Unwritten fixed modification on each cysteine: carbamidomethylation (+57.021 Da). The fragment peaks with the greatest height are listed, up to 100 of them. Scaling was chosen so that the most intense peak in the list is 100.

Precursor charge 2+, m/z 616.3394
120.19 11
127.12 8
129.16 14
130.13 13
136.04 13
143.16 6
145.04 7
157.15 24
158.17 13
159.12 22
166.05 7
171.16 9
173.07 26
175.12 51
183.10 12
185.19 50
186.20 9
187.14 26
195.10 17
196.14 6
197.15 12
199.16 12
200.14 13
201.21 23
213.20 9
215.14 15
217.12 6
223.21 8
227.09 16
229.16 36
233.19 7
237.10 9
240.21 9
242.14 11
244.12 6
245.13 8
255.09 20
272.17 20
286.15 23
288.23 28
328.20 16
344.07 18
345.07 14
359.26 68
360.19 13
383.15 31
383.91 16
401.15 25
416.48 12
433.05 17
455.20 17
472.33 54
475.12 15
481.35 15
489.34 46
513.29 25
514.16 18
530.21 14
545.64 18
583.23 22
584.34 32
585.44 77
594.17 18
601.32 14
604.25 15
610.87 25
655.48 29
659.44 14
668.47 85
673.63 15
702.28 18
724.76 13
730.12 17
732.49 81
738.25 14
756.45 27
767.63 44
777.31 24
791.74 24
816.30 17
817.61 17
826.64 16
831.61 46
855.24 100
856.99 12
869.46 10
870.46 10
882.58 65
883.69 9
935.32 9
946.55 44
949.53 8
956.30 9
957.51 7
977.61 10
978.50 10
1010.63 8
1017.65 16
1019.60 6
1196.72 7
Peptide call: GDLDVM[Oxidation]IIALR
Match confidence: confident, 99%
Chemical formula: C53H94N14O17S; Calculated monoisotopic mass: 1230.6642 Da; Precursor error: +0.0 ppm; Explained intensity: 29%; Bond coverage: 9 of 10; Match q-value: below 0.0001; From protein: Putative Rieske 2Fe-2S iron-sulfur protein MSMEG_6410/MSMEI_6242 (MSMEG_6410, A0R635); Location: 117-127; Species: Mycolicibacterium smegmatis; Residues whose order the peaks leave open: G1-D2
Peak annotations: 732.49 y6 | 585.44 y5 | 359.26 y3 | 472.33 y4 | 175.12 y1 | 831.61 y7 | 946.55 y8 | 383.15 b4-H2O | 288.23 y2 | 173.07 b2 | 401.15 b4 | 157.15 y1-H2O | 286.15 b3 | 360.19 y3 13C | 416.48 y7^2 | 145.04 a2

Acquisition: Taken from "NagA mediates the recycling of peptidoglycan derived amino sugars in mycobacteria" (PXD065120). Biological source: Mycolicibacterium smegmatis. Sample details: material: whole cells; medium: Middlebrook 7H9; time: mid-exponential phase (OD600 0.8); genotype: wild type. Peptides were generated by digestion with trypsin. Measurements were performed with Orbitrap Fusion as the instrument. Expect fragment mass errors of up to 0.5 m/z.